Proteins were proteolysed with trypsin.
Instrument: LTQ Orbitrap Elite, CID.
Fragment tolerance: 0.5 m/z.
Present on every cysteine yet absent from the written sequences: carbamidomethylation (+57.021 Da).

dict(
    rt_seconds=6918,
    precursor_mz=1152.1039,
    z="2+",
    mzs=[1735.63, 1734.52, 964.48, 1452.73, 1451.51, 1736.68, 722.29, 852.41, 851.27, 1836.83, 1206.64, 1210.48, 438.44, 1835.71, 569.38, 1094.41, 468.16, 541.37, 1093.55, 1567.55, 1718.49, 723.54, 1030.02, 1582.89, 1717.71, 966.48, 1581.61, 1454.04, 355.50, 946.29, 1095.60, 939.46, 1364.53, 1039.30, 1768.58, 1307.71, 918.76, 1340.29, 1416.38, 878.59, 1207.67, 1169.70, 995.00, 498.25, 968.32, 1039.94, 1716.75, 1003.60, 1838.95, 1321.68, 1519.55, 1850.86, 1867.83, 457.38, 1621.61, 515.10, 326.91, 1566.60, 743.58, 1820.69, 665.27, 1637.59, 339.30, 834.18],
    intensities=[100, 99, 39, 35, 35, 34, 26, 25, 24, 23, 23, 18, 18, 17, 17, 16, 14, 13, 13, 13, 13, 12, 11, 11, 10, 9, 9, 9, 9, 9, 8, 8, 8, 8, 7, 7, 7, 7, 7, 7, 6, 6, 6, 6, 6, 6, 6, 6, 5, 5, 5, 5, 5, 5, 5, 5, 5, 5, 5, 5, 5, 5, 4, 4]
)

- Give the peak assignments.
  665.27 -> y5+; 722.29 -> y6+ +G; 851.27 -> y7+ +E; 964.48 -> y8+ +I; 1093.55 -> y9+ +E; 1206.64 -> y10+ +L; 1307.71 -> y11+ +T; 1364.53 -> y12+ +G; 1451.51 -> y13+ +S; 1566.60 -> y14+ +D; 1637.59 -> y15+ +A; 1734.52 -> y16+ +P; 1835.71 -> y17+ +T; 1003.60 -> y19++ +GI; 468.16 -> b5+; 569.38 -> b6+ +T; 852.41 -> b9+ +PAD; 939.46 -> b10+ +S; 1210.48 -> b13+ +GTL; 1452.73 -> b15+ +EI; 1581.61 -> b16+ +E; 946.29 -> y8-H2O+; 1716.75 -> y16-H2O+; 1717.71 -> y16-NH3+; 1030.02 -> y20-H2O++; 1321.68 -> b14-H2O+; 541.37 -> a6+; 1838.95 -> a19+; 1207.67 -> y10+ iso1; 1735.63 -> y16+ iso1; 1836.83 -> y17+ iso1

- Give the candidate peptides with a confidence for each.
  IIAGITPADSGTLEIEGNNYVR, probability 99%

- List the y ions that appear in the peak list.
  y5, y6, y7, y8, y9, y10, y11, y12, y13, y14, y15, y16, y17 and y19.

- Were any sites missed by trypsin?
  Missed cleavages: none.

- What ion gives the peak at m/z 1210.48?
  The peak at m/z 1210.48 is assigned to b13+, which represents the first 13 residues (IIAGITPADSGTL), charge 1+.